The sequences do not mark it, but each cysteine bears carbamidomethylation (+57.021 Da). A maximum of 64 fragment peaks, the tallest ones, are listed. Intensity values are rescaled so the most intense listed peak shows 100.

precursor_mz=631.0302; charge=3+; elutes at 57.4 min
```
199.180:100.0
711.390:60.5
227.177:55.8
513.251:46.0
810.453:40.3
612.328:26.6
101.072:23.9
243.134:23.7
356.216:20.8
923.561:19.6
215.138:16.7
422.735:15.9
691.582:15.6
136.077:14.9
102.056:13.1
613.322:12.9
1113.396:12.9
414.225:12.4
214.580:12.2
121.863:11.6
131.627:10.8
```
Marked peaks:
| m/z | ion |
|---|---|
| 513.25 | y5 |
| 612.33 | y6 +V |
| 711.39 | y7 +V |
| 810.45 | y8 +V |
| 227.18 | b2 +LL |
| 356.22 | b3 +E |
| 199.18 | a2 |
| 215.14 | int. LE-CO |
| 243.13 | int. LE |
| 101.07 | immonium Q |
| 102.06 | immonium E |
ID: LLELAQTAQLVVVGSHGR
Certainty: 90%
Precursor error: +0.0 ppm; Bond coverage: 6 of 17; Source protein: Universal stress protein Rv1996 (Rv1996, P9WLP1); Neutral mass: 1890.069 Da; Residues the ladder does not order: L4-L10, G14-R18

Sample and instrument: The sample comes from Mycobacterium tuberculosis. The sample: material: cells; medium: Middlebrook 7H9 with OADC; extract: whole-cell lysate, in-gel trypsin digest. enzyme=trypsin. Spectra from Q Exactive.